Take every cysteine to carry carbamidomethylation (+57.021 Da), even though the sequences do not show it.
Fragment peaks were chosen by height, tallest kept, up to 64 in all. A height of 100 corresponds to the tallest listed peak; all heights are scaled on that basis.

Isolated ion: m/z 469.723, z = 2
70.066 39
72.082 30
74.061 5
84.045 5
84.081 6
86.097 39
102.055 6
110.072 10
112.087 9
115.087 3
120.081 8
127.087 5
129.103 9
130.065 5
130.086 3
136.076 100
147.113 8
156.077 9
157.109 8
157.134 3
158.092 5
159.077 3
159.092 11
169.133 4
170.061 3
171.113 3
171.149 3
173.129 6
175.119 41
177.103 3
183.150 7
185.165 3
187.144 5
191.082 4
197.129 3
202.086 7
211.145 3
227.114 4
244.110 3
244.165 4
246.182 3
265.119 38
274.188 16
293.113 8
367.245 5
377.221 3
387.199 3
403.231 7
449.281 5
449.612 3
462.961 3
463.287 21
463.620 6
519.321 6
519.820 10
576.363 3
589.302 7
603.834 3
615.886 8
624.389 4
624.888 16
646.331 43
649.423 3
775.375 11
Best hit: YEGWEVR
P(correct): 99%
PTMs: none
Elemental formula: C43H59N11O13
Monoisotopic mass: 937.4294 Da
Intensity explained: 51%
Residues the ladder does not order: G3-W4
Fragment ions: {"y1+ +R": 175.119, "y2+ +V": 274.188, "y3+ +E": 403.231, "y5+ +GW": 646.331, "y6+ +E": 775.375, "b2+ +YE": 293.113, "y1-H2O+": 157.109, "y1-NH3+": 158.092, "a2+": 265.119, "internal GW": 244.110, "V immonium": 72.082, "E-H2O immonium": 84.045, "E immonium": 102.055, "R-NH3 immonium": 112.087, "Y immonium": 136.076, "W immonium": 159.092}

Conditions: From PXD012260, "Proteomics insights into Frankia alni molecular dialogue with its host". Taxon: Frankia alni ACN14a. For digestion, trypsin was used. Mass spectrometer used: Q Exactive.